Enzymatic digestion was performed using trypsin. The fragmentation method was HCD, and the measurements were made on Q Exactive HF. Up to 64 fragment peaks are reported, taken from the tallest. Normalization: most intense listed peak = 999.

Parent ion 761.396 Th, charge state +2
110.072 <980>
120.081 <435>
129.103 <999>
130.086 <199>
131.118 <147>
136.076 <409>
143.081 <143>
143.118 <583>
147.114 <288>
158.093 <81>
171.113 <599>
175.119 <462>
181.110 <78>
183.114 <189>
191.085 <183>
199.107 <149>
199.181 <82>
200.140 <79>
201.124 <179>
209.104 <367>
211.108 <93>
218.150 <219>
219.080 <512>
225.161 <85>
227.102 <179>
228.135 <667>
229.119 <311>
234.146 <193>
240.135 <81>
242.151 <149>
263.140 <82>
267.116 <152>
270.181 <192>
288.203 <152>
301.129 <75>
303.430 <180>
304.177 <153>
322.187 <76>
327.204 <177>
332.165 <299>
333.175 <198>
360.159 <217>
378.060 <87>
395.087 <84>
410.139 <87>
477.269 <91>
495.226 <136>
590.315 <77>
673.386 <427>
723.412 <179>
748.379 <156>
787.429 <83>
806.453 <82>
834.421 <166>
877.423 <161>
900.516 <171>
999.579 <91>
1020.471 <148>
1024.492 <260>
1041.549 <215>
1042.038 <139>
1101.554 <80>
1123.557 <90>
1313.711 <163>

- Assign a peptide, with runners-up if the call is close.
  LDMYVLNPVKDSK
Probability: 0.99

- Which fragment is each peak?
  129.103 y1-H2O, 130.086 y1-NH3, 136.076 immonium Y, 147.114 y1, 201.124 a2, 211.108 b2-H2O, 229.119 b2, 234.146 y2, 327.204 internal-VLN, 332.165 a3, 360.159 b3, 410.139 internal-DMY, 477.269 y4, 673.386 y6, 787.429 y7, 900.516 y8, 999.579 y9
Probably mixed in: AVVQVFEGTSGIDAK/2 at m/z 760.91, with 171.113 b2, 218.150 y2, 270.181 b3, 333.175 y3, 590.315 y6, 877.423 y9, 1024.492 y10, 1123.557 y11